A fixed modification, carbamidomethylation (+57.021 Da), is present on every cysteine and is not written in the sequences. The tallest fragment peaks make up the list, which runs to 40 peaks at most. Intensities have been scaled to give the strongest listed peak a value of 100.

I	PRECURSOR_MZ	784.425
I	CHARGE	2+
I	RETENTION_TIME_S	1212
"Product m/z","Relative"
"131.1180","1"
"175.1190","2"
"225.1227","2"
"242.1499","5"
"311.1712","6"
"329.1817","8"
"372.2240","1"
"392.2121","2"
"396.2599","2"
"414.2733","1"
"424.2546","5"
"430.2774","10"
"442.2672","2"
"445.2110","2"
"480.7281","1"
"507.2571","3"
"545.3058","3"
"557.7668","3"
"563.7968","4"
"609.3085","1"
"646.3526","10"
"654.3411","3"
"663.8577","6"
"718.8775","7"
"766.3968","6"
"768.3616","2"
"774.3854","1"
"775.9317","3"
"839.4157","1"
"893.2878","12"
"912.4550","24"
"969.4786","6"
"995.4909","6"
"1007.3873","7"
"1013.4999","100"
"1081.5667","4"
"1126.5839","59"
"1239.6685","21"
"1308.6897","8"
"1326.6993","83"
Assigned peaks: 1013.4999 -> y9, 1326.6993 -> y12, 1126.5839 -> y10, 912.4550 -> y8, 1239.6685 -> y11, 430.2774 -> y4, 646.3526 -> y6, 1308.6897 -> y12-18, 329.1817 -> b3, 718.8775 -> y13-18^2+, 995.4909 -> y9-18, 663.8577 -> y12^2+, 311.1712 -> b3-18, 242.1499 -> b2, 424.2546 -> b4-18, 563.7968 -> y10^2+, 545.3058 -> y5, 507.2571 -> y9^2+, 442.2672 -> b4, 175.1190 -> y1, 392.2121 -> y7^2+, 225.1227 -> b2-17, 414.2733 -> a4
Peptide call: LQSLITEHTDAIAR
Probability correct: 0.99
Runners-up: none
Modified residues: none
Monoisotopic mass: 1566.8366 Da
Matched intensity: 87%
Bonds covered: 10 of 13
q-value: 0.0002

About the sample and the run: Sampled organism(s): Polytomella sp. SAG 198.80. Recorded for this sample: strain: SAG 198.80; material: cells; medium: HBP medium with butyrate (1 gC/L); time: exponential growth phase. Proteolysis: trypsin. What were the spectra measured on? Q Exactive HF.